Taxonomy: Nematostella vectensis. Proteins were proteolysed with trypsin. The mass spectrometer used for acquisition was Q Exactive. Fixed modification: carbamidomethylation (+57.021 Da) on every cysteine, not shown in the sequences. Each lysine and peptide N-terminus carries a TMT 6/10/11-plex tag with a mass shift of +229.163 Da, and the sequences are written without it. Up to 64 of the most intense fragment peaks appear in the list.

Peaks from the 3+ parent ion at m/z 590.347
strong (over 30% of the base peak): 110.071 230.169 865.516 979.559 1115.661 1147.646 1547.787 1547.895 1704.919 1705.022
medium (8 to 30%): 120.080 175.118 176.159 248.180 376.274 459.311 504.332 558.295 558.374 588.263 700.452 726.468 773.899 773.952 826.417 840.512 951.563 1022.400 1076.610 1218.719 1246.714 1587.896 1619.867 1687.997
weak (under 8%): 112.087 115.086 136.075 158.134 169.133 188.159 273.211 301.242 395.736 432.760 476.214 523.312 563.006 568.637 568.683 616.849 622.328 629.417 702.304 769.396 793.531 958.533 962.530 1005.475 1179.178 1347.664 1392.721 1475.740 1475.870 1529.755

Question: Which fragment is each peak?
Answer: y1 376.274; y2 523.312; y5++ 395.736; b3 865.516; b4 979.559; b5 1076.610; b6 1147.646; b7 1246.714; y2-CH4SO 459.311; y4-CH4SO 629.417; y5-CH4SO 726.468; y6-CH4SO 840.512; b4-NH3 962.530; a4 951.563; a7 1218.719; imm(Y) 136.075; tag ion 230.169

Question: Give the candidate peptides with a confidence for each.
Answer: YKDNPAVM[Oxidation]K
How sure: confident

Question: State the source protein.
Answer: Endothelin-converting enzyme 1 (NEMVEDRAFT_v1g172129, A7SMH5), residues 62 to 70.

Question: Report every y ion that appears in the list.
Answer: y1, y2 and y5.